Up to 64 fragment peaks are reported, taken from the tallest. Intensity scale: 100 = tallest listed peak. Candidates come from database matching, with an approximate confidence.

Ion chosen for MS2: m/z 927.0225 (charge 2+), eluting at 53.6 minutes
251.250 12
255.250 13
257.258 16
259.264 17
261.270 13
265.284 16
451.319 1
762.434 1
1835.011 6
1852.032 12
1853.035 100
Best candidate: [+304.2071]-QSLEQQQQQK[+304.2071] (tentative, 60%) / anything else (tentative, 40%)
Neutral mass: 1852.030 Da
Fragment ions:
251.250 12 none
255.250 13 none
257.258 16 none
259.264 17 none
261.270 13 none
265.284 16 none
451.319 1 y1
762.434 1 b4
1835.011 6 none
1852.032 12 none
1853.035 100 prec

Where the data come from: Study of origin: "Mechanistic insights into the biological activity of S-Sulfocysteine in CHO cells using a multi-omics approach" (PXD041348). Derived from Cricetulus griseus. Recorded for this sample: run type: fraction series; strain: CHO-K1 GS; material: cells; extract: tryptic peptides, high pH reversed-phase fraction; fraction: fraction 2. Enzyme: trypsin. Note that the instrument was timsTOF Pro.